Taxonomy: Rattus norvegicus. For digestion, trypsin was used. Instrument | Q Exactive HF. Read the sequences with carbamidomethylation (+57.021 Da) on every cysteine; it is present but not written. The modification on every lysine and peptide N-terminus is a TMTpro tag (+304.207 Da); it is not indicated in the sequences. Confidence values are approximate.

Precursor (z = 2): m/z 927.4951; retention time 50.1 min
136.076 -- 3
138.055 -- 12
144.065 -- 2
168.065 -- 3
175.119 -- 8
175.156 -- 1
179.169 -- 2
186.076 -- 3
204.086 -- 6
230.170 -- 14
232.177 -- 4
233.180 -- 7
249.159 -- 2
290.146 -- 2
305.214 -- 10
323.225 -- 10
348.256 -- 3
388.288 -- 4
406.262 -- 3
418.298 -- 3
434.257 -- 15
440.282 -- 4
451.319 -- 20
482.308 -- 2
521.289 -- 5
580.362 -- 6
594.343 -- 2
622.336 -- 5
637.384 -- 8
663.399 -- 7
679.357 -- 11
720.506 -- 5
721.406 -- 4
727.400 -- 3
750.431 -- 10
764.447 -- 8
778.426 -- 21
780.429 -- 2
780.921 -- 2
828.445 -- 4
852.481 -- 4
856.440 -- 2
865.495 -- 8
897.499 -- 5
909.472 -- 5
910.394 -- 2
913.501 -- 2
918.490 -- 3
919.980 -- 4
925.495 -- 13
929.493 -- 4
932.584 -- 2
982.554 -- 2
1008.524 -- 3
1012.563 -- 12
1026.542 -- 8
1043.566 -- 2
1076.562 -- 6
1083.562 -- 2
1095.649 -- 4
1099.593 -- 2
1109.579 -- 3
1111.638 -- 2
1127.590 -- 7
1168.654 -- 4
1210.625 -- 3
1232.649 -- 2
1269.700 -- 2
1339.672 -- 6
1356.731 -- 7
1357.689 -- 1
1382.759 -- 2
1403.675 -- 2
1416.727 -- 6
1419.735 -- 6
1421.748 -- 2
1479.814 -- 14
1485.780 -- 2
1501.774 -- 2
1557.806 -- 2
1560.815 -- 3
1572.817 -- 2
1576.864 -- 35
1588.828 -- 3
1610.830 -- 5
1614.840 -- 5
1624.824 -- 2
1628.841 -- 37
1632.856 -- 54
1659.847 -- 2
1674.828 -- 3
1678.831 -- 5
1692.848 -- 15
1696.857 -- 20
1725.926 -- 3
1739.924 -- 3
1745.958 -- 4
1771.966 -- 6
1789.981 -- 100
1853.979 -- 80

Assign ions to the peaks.
1853.979 → parent
778.426 → b5
451.319 → y1
434.257 → b1
925.495 → b6
1012.563 → y6-CH4SO
679.357 → b4
305.214 → tag ion
750.431 → a5
865.495 → y5-CH4SO
1026.542 → b7
764.447 → y4-CH4SO
663.399 → y3-CH4SO
1127.590 → b8
1356.731 → y10-CH4SO
580.362 → y2
1339.672 → b10-CH4SO
1076.562 → y6
622.336 → b3
897.499 → a6
521.289 → b2
929.493 → y5
1168.654 → y8-CH4SO
828.445 → y4
1008.524 → b7-H2O
918.490 → parent-H2O²⁺
1109.579 → b8-H2O
406.262 → a1
1210.625 → b9-CH4SO
727.400 → y3
1232.649 → y8
1403.675 → b10
1269.700 → y9-CH4SO
594.343 → a3
1099.593 → a8
1111.638 → y7-CH4SO

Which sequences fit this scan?
ESTGVFTTM[+15.9949]EK
Chance of being right: 0.99

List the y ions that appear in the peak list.
y1, y2, y3, y4, y5, y6 and y8.

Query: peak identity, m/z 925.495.
m/z: 925.495 | Ion: b6 | Description: the first 6 residues (ESTGVF), charge 1+

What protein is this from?
Glyceraldehyde-3-phosphate dehydrogenase (Gapdh, P04797), residues 95 to 105; the same sequence is also encoded elsewhere (other genes: 7).

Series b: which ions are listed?
b1, b2, b3, b4, b5, b6, b7, b8 and b10.